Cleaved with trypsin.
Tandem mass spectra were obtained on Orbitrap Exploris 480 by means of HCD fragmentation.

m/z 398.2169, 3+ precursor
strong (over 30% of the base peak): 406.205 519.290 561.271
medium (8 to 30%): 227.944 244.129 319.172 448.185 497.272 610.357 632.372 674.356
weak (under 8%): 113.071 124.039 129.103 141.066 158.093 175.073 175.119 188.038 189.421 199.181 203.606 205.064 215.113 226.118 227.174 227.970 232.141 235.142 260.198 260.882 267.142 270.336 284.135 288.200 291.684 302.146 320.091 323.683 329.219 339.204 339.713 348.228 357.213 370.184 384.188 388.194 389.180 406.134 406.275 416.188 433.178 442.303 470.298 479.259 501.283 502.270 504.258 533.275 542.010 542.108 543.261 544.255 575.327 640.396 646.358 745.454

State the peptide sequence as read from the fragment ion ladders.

The precursor ion at m/z 398.2169 carries charge 3+, so its neutral mass is 1191.629 Da.

y-ion ladder, read starting at the C-terminus, from H2O plus a proton (19.018):
y1 175.119: +156.101 = R
y2 232.141: +57.022 = G
y3 319.172: +87.031 = S
y4 406.205: +87.033 = S
y5 519.290: +113.085 = L/I
y6 632.372: +113.082 = L/I
y7 745.454: +113.082 = L/I
The last y ion falls 447.18 short of MH+, which corresponds to a gap (residues unknown)

Starting from a proton (1.007), the b series reads from the N-terminus:
b2 205.064: +204.057 = a gap (could be G + M(+15.99), in either order)
b3 320.091: +115.027 = D
b4 448.185: +128.094 = K
b5 561.271: +113.086 = L/I
b6 674.356: +113.085 = L/I

What the steps support is [gap 204.057]DKLLLSSGR; they leave the rest open. L = Leu or Ile.

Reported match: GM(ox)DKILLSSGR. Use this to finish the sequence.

204.057 Da is GM(ox), whose residues add up to 204.057.
Total: 1191.628 Da calculated, 1191.629 Da from the precursor.

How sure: almost certain, 99%
Fragment matches: 141.07 = b2-CH4SO, 158.09 = y1-NH3, 175.07 = internal SS, 175.12 = y1, 199.18 = internal IL-CO, 203.61 = y4 2+, 205.06 = b2, 215.11 = y2-NH3, 227.17 = internal IL, 232.14 = y2, 244.13 = internal DK, 302.15 = y3-NH3, 319.17 = y3, 320.09 = b3, 357.21 = internal DKI, 384.19 = b4-CH4SO, 388.19 = y4-H2O, 389.18 = y4-NH3, 406.21 = y4, 448.19 = b4, 470.30 = internal DKIL, 497.27 = b5-CH4SO, 501.28 = y5-H2O, 519.29 = y5, 533.28 = a5, 543.26 = b5-H2O, 561.27 = b5, 610.36 = b6-CH4SO, 632.37 = y6, 646.36 = a6, 674.36 = b6, 745.45 = y7